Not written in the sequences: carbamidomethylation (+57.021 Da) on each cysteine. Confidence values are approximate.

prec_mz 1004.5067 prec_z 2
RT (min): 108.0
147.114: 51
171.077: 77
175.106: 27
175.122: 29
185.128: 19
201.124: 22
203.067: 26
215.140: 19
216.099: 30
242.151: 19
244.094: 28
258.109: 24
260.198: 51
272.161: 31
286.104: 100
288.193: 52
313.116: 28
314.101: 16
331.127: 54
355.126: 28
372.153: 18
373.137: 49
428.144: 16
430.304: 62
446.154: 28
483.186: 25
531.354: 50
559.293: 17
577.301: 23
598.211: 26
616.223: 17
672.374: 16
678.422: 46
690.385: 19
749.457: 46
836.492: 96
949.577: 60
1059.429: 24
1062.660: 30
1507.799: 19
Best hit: (fo)-AADSQDSDQLLSAFTGLLK
How sure: fairly high, 90%
Not ruled out: none close
Mods: formylation on the N-terminus; Chemical formula: C86H138N22O33; Calculated monoisotopic mass: 2006.9797 Da; Mass error: +9.5 ppm; Matched intensity: 81%; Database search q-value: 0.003; Observed mass: 2006.999 Da; Residues the ladder does not order: A1-A2, S7-Q9, G16-L17
Explained peaks:
147.114 y(1)
260.198 y(2)
430.304 y(4)
531.354 y(5)
678.422 y(6)
749.457 y(7)
836.492 y(8)
949.577 y(9)
1062.660 y(10)
1507.799 y(14)
171.077 b(2)
286.104 b(3)
373.137 b(4)
616.223 b(6)
1059.429 b(10)
355.126 b(4)-H2O
483.186 b(5)-H2O
598.211 b(6)-H2O
258.109 a(3)
201.124 internal-LS
203.067 internal-DS
216.099 internal-SQ
242.151 internal-QL
244.094 internal-QD
272.161 internal-LSA
313.116 internal-DSQ-H2O
331.127 internal-DSQ
446.154 internal-DSQD

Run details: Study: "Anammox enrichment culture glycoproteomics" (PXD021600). Species listed for the study: Candidatus Kuenenia stuttgartensis and Candidatus Brocadia sapporoensis. The sample: material: enrichment culture biomass. Digestion protease: trypsin. Fragmentation by HCD; spectra measured on Q Exactive.